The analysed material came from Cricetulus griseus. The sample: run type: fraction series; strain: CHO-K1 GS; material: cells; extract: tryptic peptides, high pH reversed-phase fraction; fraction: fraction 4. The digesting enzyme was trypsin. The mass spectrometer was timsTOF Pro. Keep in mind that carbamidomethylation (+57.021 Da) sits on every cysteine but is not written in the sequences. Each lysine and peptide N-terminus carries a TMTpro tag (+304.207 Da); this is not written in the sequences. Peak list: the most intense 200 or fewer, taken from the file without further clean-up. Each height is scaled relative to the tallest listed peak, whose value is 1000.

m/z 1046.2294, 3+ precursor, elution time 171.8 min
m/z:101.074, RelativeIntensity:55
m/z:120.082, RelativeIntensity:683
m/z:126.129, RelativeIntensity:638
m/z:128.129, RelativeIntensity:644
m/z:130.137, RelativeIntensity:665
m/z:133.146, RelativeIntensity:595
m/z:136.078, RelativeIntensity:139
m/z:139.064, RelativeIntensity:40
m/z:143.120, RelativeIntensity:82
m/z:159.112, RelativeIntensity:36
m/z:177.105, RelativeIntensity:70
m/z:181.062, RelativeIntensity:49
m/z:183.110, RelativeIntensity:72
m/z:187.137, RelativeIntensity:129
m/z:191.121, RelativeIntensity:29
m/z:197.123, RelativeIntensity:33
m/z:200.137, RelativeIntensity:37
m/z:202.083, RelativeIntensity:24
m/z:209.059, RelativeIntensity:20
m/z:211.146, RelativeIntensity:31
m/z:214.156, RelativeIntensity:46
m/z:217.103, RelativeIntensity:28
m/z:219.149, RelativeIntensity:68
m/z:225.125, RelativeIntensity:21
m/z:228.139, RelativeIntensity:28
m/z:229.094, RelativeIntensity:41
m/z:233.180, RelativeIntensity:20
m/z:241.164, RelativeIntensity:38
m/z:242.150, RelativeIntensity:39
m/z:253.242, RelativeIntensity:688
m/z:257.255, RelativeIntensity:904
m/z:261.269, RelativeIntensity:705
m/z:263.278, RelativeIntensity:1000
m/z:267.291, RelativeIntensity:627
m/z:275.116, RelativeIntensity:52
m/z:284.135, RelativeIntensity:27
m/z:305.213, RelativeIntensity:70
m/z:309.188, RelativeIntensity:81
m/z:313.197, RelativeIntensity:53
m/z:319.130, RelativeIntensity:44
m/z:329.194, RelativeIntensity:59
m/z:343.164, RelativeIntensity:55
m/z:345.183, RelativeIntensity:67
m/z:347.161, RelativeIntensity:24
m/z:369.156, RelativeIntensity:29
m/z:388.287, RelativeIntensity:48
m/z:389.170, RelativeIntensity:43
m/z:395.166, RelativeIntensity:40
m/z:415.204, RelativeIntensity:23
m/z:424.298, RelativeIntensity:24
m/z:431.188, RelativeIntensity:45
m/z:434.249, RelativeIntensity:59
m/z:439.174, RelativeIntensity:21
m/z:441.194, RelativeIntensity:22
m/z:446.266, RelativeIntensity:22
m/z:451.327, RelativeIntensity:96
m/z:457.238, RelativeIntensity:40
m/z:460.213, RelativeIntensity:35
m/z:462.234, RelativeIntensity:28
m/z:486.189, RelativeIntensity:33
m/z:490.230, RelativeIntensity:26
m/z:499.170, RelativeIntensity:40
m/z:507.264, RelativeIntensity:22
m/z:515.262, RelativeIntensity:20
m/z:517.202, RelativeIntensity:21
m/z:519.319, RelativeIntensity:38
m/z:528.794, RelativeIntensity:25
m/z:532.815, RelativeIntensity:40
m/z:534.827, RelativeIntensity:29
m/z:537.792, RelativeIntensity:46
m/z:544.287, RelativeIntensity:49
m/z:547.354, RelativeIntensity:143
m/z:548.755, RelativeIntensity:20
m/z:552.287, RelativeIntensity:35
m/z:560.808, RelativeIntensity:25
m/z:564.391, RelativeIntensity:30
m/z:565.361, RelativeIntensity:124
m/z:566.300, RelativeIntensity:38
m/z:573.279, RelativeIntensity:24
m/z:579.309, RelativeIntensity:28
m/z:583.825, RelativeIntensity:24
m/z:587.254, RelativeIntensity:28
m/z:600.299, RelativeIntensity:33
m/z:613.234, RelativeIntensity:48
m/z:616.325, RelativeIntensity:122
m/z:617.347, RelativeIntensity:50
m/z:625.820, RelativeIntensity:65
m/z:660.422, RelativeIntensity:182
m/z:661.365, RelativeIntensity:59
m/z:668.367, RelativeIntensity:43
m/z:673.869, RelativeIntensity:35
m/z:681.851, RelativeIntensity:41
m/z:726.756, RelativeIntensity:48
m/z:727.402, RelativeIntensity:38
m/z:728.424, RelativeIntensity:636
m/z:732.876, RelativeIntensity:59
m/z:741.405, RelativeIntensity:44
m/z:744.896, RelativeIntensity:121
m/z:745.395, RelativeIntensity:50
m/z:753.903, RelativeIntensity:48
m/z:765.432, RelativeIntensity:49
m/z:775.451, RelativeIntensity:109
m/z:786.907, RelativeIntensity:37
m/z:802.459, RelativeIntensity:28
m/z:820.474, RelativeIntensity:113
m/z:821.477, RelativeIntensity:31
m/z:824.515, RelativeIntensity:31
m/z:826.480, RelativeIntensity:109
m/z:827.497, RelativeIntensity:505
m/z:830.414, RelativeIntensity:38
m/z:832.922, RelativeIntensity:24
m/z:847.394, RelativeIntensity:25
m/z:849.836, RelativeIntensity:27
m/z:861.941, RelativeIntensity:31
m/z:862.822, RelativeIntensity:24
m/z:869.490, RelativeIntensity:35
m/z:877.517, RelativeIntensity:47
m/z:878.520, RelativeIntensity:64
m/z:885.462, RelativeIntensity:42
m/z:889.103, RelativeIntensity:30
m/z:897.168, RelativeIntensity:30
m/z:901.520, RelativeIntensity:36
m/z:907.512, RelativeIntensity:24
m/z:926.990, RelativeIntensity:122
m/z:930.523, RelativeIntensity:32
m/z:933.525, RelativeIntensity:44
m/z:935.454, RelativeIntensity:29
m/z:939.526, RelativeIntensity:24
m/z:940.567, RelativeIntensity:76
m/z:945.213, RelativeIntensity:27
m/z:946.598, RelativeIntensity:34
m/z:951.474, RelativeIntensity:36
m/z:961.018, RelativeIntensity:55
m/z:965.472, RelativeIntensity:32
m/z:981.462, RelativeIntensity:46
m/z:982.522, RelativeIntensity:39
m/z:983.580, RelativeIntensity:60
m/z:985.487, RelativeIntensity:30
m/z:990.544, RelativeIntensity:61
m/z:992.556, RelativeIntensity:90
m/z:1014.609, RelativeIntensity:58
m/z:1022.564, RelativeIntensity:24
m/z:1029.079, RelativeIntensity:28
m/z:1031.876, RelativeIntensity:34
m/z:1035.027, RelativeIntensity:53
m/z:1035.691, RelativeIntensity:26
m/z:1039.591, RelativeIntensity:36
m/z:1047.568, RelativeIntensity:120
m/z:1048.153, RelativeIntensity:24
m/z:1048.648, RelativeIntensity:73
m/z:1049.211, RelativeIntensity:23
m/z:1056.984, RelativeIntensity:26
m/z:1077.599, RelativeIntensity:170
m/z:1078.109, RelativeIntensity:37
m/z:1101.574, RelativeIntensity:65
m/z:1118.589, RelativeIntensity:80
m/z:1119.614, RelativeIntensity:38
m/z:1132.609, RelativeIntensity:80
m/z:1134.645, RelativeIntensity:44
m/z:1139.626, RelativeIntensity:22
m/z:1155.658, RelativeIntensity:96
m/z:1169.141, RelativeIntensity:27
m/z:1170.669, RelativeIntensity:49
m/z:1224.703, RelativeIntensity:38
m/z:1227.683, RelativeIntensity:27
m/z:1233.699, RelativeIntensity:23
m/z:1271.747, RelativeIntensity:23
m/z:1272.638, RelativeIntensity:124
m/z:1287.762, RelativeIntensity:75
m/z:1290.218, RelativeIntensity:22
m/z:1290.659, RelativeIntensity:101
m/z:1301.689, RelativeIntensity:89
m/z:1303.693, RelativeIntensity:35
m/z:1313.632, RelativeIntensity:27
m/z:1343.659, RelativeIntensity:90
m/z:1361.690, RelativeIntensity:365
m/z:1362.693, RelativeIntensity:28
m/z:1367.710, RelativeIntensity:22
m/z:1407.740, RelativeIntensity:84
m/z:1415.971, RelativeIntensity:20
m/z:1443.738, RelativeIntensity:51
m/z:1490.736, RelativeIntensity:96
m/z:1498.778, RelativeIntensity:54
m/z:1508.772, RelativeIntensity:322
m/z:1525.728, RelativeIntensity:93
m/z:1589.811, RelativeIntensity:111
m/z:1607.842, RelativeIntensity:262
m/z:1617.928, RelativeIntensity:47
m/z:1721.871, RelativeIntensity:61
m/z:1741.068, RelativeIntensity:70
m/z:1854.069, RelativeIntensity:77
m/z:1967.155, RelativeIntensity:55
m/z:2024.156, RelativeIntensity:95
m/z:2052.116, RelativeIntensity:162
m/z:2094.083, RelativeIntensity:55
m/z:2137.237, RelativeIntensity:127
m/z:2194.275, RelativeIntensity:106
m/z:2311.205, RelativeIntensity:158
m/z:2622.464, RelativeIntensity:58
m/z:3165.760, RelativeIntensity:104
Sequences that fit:
1. EIIDTNGAGDAFVGGFLSQLVYNK 0.99
Modifications: only the fixed ones
Monoisotopic mass: 3135.6738 Da
Mass error: -2.4 ppm
Explained intensity: 38%
Cleavages seen: 17 of 23
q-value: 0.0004
From protein: Adenosine kinase (ADK, P55262)
Measured neutral mass: 3135.666 Da
Residues the ladder does not order: T5-N6, G7-A8, G9-D10, F16-L17
Fragment annotation: y1 451.327, y2 565.361, y3 728.424, y4 827.497, y5 940.567, y6^2 534.827, y7 1155.658, y11^2 765.432, b1 434.249, b3 660.422, b4 775.451, b6 990.544, b8 1118.589, b10 1290.659, b11 1361.690, b12 1508.772, b13 1607.842, b15 1721.871, y2-H2O 547.354, b8-NH3 1101.574, b10-H2O 1272.638, b11-H2O 1343.659, b12-H2O 1490.736, b13-H2O 1589.811, immonium F 120.082, immonium Y 136.078, intact tag 305.213, reporter ion 126.129, reporter ion 128.129, reporter ion 130.137, reporter ion 133.146, b11 M+1 1362.693